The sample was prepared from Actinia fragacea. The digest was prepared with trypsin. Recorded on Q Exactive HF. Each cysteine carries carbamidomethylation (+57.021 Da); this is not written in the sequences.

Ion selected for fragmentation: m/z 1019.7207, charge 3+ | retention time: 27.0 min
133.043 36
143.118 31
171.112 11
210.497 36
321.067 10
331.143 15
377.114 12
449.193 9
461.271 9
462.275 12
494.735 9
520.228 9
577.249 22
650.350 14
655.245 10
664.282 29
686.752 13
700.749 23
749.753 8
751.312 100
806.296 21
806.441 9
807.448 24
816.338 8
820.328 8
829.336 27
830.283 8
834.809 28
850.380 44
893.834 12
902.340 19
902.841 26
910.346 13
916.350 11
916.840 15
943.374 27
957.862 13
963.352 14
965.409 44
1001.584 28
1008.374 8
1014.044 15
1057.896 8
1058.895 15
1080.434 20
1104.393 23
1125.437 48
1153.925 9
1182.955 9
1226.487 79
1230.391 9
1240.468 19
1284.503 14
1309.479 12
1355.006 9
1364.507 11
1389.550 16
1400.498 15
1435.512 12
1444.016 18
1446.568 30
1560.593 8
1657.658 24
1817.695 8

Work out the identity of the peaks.
ion	m/z
y3	449.19
y4	520.23
y5	577.25
y6	664.28
y7	751.31
y8	850.38
y9	965.41
y10	1125.44
y11	1226.49
y12	1389.55
y13	1446.57
y15	1657.66
y15^2+	829.34
y16	1817.70
y18^2+	1057.90
y24^2+	1444.02
b2	171.11
b3	331.14
b7	830.28
b8	943.37
b9	1080.43
b10	1240.47
b11	1400.50
b11^2+	700.75
b13^2+	806.30
b14^2+	834.81
b18^2+	1104.39
b19^2+	1153.93
y15-H2O^2+	820.33
y23-H2O^2+	1355.01
y24-NH3^2+	1435.51
b16-H2O^2+	957.86
a2	143.12
parent-NH3^3+	1014.04
internal-CC	321.07
internal-TCD	377.11
immonium C(cam)	133.04

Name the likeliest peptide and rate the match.
#1 AVCCSDHIHCCPNGYTCDVSSGACNR - very high

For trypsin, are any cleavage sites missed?
No site was missed.